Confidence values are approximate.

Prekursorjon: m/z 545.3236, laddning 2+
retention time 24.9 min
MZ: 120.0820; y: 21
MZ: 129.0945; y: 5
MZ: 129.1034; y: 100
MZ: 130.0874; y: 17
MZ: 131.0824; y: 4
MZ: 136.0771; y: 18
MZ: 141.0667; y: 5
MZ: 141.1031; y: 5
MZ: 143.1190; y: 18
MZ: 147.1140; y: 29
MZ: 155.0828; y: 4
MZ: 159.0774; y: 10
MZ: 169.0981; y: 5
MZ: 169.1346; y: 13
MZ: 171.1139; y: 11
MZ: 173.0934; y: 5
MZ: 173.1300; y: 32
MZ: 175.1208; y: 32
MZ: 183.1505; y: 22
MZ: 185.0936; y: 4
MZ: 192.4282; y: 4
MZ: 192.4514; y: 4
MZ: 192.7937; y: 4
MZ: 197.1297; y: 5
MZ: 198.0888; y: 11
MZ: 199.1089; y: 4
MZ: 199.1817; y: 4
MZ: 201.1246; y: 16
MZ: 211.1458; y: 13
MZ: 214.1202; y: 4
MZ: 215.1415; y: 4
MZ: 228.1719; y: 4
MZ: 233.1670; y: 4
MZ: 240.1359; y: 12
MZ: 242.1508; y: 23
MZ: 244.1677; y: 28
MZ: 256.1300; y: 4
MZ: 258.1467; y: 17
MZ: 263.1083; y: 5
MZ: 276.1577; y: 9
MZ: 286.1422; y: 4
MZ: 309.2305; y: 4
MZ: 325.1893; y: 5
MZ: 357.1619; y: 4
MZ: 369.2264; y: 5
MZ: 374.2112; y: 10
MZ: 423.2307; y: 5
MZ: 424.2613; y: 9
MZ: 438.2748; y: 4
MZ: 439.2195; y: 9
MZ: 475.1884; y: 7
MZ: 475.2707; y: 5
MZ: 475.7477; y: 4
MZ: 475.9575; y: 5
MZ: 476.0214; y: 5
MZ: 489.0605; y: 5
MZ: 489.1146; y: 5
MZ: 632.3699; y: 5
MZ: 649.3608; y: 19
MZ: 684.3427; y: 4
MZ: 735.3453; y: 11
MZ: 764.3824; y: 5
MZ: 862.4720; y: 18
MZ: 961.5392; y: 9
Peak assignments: y1 147.1140, y2 276.1577, y3 423.2307, y5 649.3608, y5^2+ 325.1893, y7 862.4720, y8 961.5392, b2 228.1719, y1-H2O 129.1034, y1-NH3 130.0874, y2-H2O 258.1467, b2-NH3 211.1458, b3-H2O 309.2305, b4-NH3 424.2613, int. P[Oxidation]LF 374.2112, Imm-F 120.0820
Best candidate: KVVNP[Oxidation]LFEK
Confidence: 70%

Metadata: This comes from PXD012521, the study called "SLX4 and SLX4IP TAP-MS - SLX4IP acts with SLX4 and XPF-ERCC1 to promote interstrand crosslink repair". This sample is of Homo sapiens origin. Protease for the digest: trypsin. Spectra from Q Exactive, fragmentation method HCD.